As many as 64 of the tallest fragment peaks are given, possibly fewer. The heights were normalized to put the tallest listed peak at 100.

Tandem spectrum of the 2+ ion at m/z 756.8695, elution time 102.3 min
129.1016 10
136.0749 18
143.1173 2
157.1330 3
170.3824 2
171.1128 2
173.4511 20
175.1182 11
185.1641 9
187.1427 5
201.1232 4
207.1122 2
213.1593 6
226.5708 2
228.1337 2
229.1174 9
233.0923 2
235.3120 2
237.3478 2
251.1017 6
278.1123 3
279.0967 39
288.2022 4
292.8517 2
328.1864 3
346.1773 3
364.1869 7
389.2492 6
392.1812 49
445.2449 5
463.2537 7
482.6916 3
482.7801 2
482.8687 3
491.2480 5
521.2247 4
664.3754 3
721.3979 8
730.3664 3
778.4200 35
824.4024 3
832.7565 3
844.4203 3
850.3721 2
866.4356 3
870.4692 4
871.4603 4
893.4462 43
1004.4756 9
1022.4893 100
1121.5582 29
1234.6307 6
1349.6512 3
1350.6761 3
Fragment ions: 175.1182 [y1+]; 288.2022 [y2+]; 389.2492 [y3+]; 664.3754 [y5+]; 721.3979 [y6+]; 778.4200 [y7+]; 893.4462 [y8+]; 1022.4893 [y9+]; 1121.5582 [y10+]; 1234.6307 [y11+]; 279.0967 [b2+]; 392.1812 [b3+]; 491.2480 [b4+]; 1004.4756 [y9-H2O+]; 251.1017 [a2+]; 364.1869 [a3+]; 463.2537 [a4+]; 185.1641 [int(LV-CO)]; 201.1232 [int(DL-CO)]; 213.1593 [int(LV)]; 229.1174 [int(DL)]; 328.1864 [int(DLV)]; 136.0749 [imm Y]
Rank 1: YDLVEDGGFQTIR
Estimated confidence: 0.99
PTMs: none
Molecular formula: C67H101N17O23
Calculated monoisotopic mass: 1511.7256 Da
Precursor mass error: -0.8 ppm
Intensity explained: 79%
Bond coverage: 10 of 12
Protein: Small ribosomal subunit protein uS8 (rpsH, C0CVH3)
Protein's organism: [Clostridium] asparagiforme
Order not fixed by the main ion series: Y1-D2, F9-Q10

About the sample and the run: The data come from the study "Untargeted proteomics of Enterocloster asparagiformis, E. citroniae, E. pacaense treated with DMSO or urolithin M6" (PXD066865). Anaerobic cultures treated 4 h with 50 µM urolithin M6 or DMSO; cells pelleted, PBS-washed, sonicated in Tris/NaCl lysis buffer with protease inhibitors; soluble proteins analysed by untargeted LC-MS/MS on an Orbitrap Fusion. Conditions of this sample: material: cell lysate; treatment: vehicle (DMSO); time: 4 h. Digest: trypsin. Data acquired on Orbitrap Fusion.